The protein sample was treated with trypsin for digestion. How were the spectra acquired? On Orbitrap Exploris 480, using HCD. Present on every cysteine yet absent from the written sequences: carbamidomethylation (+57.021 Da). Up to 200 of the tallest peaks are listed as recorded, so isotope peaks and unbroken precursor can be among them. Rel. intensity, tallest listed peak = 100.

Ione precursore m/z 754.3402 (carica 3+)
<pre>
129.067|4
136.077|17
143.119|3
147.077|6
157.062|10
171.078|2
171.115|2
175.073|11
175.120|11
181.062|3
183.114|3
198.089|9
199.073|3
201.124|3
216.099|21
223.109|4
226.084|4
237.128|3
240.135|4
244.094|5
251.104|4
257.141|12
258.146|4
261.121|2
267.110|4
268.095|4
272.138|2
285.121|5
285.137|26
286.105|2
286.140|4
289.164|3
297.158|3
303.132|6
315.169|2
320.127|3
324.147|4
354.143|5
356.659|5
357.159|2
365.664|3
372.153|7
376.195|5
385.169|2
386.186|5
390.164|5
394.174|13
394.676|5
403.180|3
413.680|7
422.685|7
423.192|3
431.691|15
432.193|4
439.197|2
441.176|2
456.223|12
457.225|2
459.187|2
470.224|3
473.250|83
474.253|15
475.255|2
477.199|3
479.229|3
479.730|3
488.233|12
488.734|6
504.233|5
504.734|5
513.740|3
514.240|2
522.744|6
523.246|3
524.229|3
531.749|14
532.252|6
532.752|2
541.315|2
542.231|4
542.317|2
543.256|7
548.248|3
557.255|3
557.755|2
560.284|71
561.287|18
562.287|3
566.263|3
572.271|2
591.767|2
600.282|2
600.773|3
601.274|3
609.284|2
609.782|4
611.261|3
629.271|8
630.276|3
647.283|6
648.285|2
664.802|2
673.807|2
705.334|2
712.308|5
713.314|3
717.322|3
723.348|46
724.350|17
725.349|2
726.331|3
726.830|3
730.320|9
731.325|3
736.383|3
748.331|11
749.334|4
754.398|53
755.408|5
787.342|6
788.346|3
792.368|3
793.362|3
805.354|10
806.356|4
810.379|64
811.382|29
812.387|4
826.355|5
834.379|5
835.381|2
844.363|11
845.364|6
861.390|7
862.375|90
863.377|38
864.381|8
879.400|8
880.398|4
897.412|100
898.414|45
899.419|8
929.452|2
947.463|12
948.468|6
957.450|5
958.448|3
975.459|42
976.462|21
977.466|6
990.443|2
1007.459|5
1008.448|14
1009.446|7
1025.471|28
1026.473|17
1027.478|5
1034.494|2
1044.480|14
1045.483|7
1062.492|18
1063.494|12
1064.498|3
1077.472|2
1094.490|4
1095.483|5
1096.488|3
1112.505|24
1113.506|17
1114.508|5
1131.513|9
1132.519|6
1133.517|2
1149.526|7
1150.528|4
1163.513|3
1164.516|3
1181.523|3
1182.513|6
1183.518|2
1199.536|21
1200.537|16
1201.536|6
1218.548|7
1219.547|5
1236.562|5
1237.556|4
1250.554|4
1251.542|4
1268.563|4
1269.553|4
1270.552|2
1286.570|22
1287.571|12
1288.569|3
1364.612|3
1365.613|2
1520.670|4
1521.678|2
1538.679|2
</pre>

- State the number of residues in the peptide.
  Its length is 22 residues.

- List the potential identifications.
  HFTSSSTGGLSSSQSSYSPSNR, probability 99%

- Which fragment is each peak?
  136.077 [imm Y], 143.119 [internal-GL-CO], 147.077 [internal-SS-CO], 157.062 [internal-SS-H2O], 171.115 [internal-GL], 175.073 [internal-SS], 175.120 [y1], 183.114 [internal-LS-H2O], 198.089 [internal-SQ-H2O], 201.124 [internal-LS], 216.099 [internal-SQ], 223.109 [internal-SY-CO], 237.128 [y4^2], 240.135 [internal-GLS-H2O], 251.104 [internal-SY], 257.141 [a2], 258.146 [internal-GLS], 272.138 [y2-NH3], 285.121 [internal-SSQ-H2O], 285.137 [b2], 286.140 [b2 iso1], 289.164 [y2], 303.132 [internal-SSQ], 315.169 [internal-GGLS], 324.147 [b6^2], 365.664 [b7-H2O^2], 376.195 [y3], 386.186 [b3], 390.164 [internal-SSSQ], 394.174 [b8-H2O^2], 394.676 [b8-H2O^2 iso1], 403.180 [b8^2], 422.685 [b9-H2O^2], 423.192 [internal-FTSS], 431.691 [b9^2], 432.193 [b9^2 iso1], 456.223 [y4-NH3], 457.225 [y4-NH3 iso1], 473.250 [y4], 474.253 [y4 iso1], 475.255 [y4 iso2], 479.229 [b10-H2O^2], 479.730 [b10-H2O^2 iso1], 488.233 [b10^2], 488.734 [b10^2 iso1], 504.233 [y9-H2O^2], 504.734 [y9-H2O^2 iso1], 522.744 [b11-H2O^2], 523.246 [b11-H2O^2 iso1], 531.749 [b11^2], 532.252 [b11^2 iso1], 532.752 [b11^2 iso2], 543.256 [y5-NH3], 548.248 [y10-NH3^2], 560.284 [y5], 561.287 [y5 iso1], 562.287 [y5 iso2], 566.263 [b12-H2O^2], 609.782 [b13-H2O^2], 629.271 [b6-H2O], 630.276 [b6-H2O iso1], 647.283 [b6], 648.285 [b6 iso1], 673.807 [b14-H2O^2], 705.334 [y6-H2O], 717.322 [b15-H2O^2], 723.348 [y6], 724.350 [y6 iso1], 725.349 [y6 iso2], 726.331 [b15^2], 726.830 [b15^2 iso1], 730.320 [b7-H2O], 731.325 [b7-H2O iso1], 748.331 [b7], 749.334 [b7 iso1], 787.342 [b8-H2O], 788.346 [b8-H2O iso1], 792.368 [y7-H2O], 805.354 [b8], 806.356 [b8 iso1], 810.379 [y7], 811.382 [y7 iso1], 812.387 [y7 iso2], 834.379 [a9], 835.381 [a9 iso1], 844.363 [b9-H2O], 845.364 [b9-H2O iso1], 862.375 [b9], 863.377 [b9 iso1], 864.381 [b9 iso2], 879.400 [y8-H2O], 880.398 [y8-H2O iso1], 897.412 [y8], 898.414 [y8 iso1], 899.419 [y8 iso2], 947.463 [a10], 948.468 [a10 iso1], 957.450 [b10-H2O], 958.448 [b10-H2O iso1], 975.459 [b10], 976.462 [b10 iso1], 977.466 [b10 iso2], 1007.459 [y9-H2O], 1008.448 [y9-NH3], 1009.446 [y9-NH3 iso1], 1025.471 [y9], 1026.473 [y9 iso1], 1027.478 [y9 iso2], 1034.494 [a11], 1044.480 [b11-H2O], 1045.483 [b11-H2O iso1], 1062.492 [b11], 1063.494 [b11 iso1], 1064.498 [b11 iso2], 1094.490 [y10-H2O], 1095.483 [y10-NH3], 1096.488 [y10-NH3 iso1], 1112.505 [y10], 1113.506 [y10 iso1], 1114.508 [y10 iso2], 1131.513 [b12-H2O], 1132.519 [b12-H2O iso1], 1133.517 [b12-H2O iso2], 1149.526 [b12], 1150.528 [b12 iso1], 1181.523 [y11-H2O], 1182.513 [y11-NH3], 1183.518 [y11-NH3 iso1], 1199.536 [y11], 1200.537 [y11 iso1], 1201.536 [y11 iso2], 1218.548 [b13-H2O], 1219.547 [b13-H2O iso1], 1236.562 [b13], 1237.556 [b13 iso1], 1268.563 [y12-H2O], 1269.553 [y12-NH3], 1270.552 [y12-NH3 iso1], 1286.570 [y12], 1287.571 [y12 iso1], 1288.569 [y12 iso2], 1364.612 [b14], 1365.613 [b14 iso1], 1520.670 [b16-H2O], 1521.678 [b16-H2O iso1], 1538.679 [b16]

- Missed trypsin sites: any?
  None present.